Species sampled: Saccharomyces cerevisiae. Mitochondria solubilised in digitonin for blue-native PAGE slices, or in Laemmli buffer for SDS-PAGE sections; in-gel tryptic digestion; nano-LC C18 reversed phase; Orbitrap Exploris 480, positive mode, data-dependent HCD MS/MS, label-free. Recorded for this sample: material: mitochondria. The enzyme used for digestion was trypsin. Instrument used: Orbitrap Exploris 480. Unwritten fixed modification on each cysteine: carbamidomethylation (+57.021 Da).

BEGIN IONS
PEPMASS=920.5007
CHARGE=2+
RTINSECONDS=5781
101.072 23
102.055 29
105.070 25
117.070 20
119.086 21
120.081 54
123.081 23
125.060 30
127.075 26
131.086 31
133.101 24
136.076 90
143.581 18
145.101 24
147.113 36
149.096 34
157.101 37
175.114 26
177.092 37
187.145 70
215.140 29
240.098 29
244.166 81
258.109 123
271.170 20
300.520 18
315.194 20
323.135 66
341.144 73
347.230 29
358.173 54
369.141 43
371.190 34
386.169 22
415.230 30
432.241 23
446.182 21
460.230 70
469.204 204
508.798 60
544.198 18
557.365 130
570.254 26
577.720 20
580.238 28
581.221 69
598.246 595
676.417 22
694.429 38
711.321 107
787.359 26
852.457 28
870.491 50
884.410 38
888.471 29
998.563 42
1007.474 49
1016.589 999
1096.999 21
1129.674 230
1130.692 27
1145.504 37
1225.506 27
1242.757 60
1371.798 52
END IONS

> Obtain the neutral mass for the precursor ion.
Mass (neutral) 1838.987 Da, computed as (m/z − 1.00728) × 2.

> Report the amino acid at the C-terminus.
K, lysine.

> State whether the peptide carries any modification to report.
Yes. Reportable: cyclisation to pyroglutamate on the N-terminus.

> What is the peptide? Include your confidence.
(pyro)-QTQQEILPPQHPLSIK (confidence 0.99)

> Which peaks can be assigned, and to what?
101.072 immonium Q; 102.055 immonium E; 147.113 y1; 240.098 QE-H2O internal; 258.109 QE internal; 323.135 b3-H2O; 341.144 b3; 347.230 y3; 358.173 TQQ internal; 371.190 QEI internal; 386.169 QQE internal; 460.230 PPQH internal; 469.204 b4; 508.798 y9++; 557.365 y5; 570.254 a5; 580.238 b5-H2O; 581.221 b5-NH3; 598.246 b5; 676.417 y6-H2O; 694.429 y6; 1016.589 y9; 1129.674 y10; 1242.757 y11; 1371.798 y12

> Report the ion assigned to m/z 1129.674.
Ion y10 is the peak at m/z 1129.674: the last 10 residues (LPPQHPLSIK), charge 1+.

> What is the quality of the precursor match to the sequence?
The calculated value is m/z 920.5018, and the resulting error is -1.2 ppm.